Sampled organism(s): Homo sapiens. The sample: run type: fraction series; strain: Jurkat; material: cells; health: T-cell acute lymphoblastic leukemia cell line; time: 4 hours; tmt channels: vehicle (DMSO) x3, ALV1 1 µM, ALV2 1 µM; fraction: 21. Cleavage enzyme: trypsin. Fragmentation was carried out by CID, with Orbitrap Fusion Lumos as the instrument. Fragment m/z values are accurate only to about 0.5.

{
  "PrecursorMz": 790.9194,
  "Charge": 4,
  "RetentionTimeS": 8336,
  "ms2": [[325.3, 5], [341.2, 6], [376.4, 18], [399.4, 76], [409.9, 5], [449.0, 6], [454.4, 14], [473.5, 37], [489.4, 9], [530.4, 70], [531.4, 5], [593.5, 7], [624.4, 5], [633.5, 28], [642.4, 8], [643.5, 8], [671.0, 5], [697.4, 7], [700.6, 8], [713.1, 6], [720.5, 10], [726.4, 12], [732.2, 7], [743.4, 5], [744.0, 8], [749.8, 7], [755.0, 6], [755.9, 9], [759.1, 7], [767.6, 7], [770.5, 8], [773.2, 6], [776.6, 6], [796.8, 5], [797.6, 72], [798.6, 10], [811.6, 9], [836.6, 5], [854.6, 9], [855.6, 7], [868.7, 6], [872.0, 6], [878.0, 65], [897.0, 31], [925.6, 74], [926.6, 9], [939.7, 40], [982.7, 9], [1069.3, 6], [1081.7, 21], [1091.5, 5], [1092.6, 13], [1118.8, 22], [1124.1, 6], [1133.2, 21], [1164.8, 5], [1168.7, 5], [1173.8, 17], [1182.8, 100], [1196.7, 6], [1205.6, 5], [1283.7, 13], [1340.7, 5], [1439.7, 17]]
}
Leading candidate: (+229.16)-SYLSSSAPSSSPAGLDGSQQGAVPGLGPK(+229.16)
Est. probability: 0.99
Chemical formula: C131[13C]8H224N34[15N]2O47 | Monoisotopic mass: 3159.6454 Da | Mass error: +1.0 ppm | Cleavages seen: 18 of 28 | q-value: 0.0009 | Organism: Homo sapiens | Precursor neutral mass: 3159.648 Da | Residues whose order the peaks leave open: S1-L3, P8-S10, P12-A13, G17-Q20, G21-A22
Peak identities: 376.4 -> y1; 399.4 -> y6++; 449.0 -> y7++; 473.5 -> y2; 530.4 -> y3; 531.4 -> y3 isotope; 593.5 -> b3; 643.5 -> y4; 700.6 -> y5; 713.1 -> y13++; 726.4 -> b13++; 755.0 -> b14++; 767.6 -> b5; 770.5 -> y14++; 797.6 -> y6; 798.6 -> y6 isotope; 811.6 -> b15++; 836.6 -> b6-H2O; 854.6 -> b6; 925.6 -> b7; 926.6 -> b7 isotope; 939.7 -> y18++; 1069.3 -> b20++; 1081.7 -> a9; 1118.8 -> y22++; 1124.1 -> b22-H2O++; 1133.2 -> b22++; 1168.7 -> a10; 1173.8 -> b23-H2O++; 1182.8 -> b23++; 1196.7 -> b10; 1283.7 -> b11